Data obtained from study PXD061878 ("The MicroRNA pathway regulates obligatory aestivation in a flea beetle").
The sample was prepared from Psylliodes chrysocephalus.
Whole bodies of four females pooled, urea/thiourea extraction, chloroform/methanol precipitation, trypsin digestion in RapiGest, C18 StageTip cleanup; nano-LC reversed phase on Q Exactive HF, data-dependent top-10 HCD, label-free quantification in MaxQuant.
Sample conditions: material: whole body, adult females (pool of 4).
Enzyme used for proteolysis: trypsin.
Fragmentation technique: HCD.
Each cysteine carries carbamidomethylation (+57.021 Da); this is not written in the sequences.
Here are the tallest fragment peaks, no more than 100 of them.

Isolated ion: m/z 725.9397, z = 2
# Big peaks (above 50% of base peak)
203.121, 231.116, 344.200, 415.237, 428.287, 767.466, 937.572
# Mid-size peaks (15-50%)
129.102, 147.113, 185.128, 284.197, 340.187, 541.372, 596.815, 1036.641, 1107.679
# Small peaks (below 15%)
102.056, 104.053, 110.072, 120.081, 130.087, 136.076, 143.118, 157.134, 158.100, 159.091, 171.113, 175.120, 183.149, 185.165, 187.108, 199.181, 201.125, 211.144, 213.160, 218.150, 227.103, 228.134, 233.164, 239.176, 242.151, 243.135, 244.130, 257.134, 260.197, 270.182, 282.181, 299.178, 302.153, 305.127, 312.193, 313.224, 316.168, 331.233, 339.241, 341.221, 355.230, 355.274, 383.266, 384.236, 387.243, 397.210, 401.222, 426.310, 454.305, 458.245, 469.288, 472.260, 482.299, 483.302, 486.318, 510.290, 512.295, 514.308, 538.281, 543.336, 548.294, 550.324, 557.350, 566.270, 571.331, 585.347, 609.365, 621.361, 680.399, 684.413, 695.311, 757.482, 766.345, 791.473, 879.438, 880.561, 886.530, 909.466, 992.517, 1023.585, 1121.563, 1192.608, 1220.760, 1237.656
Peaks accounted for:
147.113 → y1
218.150 → y2
331.233 → y3
428.287 → y4
541.372 → y5
767.466 → y7
384.236 → y7++
937.572 → y9
469.288 → y9++
1036.641 → y10
1107.679 → y11
1220.760 → y12
231.116 → b2
344.200 → b3
415.237 → b4
514.308 → b5
571.331 → b6
684.413 → b7
1023.585 → b10
129.102 → y1-H2O
130.087 → y1-NH3
201.125 → y2-NH3
313.224 → y3-H2O
203.121 → a2
387.243 → a4
543.336 → a6
143.118 → AV-CO internal
157.134 → LA-CO internal
171.113 → AV internal
183.149 → LP-CO internal
185.128 → LA internal
185.165 → VL-CO internal
211.144 → LP internal
213.160 → VL internal
227.103 → PE internal
228.134 → AVG internal
243.135 → EL internal
270.182 → VGL internal
282.181 → PLA internal
284.197 → VLA internal
340.187 → LPE internal
341.221 → LAVG internal
383.266 → VLAV internal
397.210 → GLPE internal
550.324 → PELPL internal
621.361 → PELPLA internal
102.056 → imm. E
104.053 → imm. M
Leading candidate: MVLAVGLPELPLAK
Confidence: 0.99
PTMs: none; Elemental formula: C68H119N15O17S; Calculated mass: 1449.8629 Da; Mass error: +1.3 ppm; Cleavages seen: 11 of 13; Species: Psylliodes chrysocephalus